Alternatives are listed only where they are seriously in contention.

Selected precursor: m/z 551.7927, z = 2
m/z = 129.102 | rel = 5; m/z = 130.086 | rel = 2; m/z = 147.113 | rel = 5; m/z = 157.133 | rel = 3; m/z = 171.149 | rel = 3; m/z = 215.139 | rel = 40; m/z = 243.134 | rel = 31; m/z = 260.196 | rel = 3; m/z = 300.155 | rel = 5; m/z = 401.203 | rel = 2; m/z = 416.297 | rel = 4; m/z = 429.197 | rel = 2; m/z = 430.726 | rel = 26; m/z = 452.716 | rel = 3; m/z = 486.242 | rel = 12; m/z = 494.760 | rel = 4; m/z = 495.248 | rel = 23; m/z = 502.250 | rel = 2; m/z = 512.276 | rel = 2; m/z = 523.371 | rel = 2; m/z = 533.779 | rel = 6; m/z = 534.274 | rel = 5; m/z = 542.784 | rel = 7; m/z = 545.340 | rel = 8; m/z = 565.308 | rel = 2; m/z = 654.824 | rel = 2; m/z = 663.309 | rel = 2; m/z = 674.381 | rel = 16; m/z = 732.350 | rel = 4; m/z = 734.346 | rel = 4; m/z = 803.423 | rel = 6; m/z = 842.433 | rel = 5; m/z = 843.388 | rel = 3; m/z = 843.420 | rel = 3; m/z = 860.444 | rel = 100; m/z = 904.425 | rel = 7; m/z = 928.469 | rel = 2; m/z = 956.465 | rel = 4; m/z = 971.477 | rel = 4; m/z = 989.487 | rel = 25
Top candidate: LEGEEERLK
Estimated probability: 99%
Modified residues: none
Calculated monoisotopic mass: 1101.5666 Da
Mass error: +3.8 ppm
Intensity explained: 87%
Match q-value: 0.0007
Precursor neutral mass: 1101.571 Da
Termini: one end was not made by the enzyme
Order not fixed by the main ion series: none
Explained peaks: 129.102 [y1-H2O], 130.086 [y1-NH3], 147.113 [y1], 215.139 [a2], 243.134 [b2], 260.196 [y2], 300.155 [b3], 401.203 [a4], 416.297 [y3], 429.197 [b4], 430.726 [y7²⁺], 486.242 [y8-H2O²⁺], 495.248 [y8²⁺], 542.784 [p-H2O²⁺], 545.340 [y4], 674.381 [y5], 803.423 [y6], 842.433 [y7-H2O], 843.388 [b7], 843.420 [y7-NH3], 860.444 [y7], 928.469 [a8], 956.465 [b8], 971.477 [y8-H2O], 989.487 [y8]

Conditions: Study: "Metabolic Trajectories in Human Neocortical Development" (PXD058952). The sample was taken from Homo sapiens. Enzyme: trypsin. Instrument: Orbitrap Fusion; fragmentation: HCD.